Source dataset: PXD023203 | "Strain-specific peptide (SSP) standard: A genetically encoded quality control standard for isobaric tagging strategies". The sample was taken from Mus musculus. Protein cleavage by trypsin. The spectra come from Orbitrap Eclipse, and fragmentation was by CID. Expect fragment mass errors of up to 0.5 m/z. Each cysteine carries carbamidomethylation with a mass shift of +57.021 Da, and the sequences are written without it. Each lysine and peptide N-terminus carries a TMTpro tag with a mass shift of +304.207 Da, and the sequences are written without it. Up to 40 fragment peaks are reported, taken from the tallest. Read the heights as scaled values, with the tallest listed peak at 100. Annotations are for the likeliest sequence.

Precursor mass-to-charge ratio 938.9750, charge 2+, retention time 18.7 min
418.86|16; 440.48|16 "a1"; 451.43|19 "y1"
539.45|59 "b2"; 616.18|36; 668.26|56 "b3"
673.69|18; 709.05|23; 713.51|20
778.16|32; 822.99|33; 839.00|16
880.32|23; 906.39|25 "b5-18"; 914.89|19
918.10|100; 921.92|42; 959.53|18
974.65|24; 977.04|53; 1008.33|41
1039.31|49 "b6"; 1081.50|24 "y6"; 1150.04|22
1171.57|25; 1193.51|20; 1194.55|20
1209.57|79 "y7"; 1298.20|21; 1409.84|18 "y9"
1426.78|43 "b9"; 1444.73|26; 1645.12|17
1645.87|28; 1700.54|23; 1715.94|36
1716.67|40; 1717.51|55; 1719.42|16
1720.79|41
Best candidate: YAEQQDEEEK
Conf.: confident
Mods: only the fixed ones; Formula: C68[13C]14H127N15[15N]4O30; Mass error: +0.4 ppm; Explained intensity: 30%; Bonds covered: 6 of 9; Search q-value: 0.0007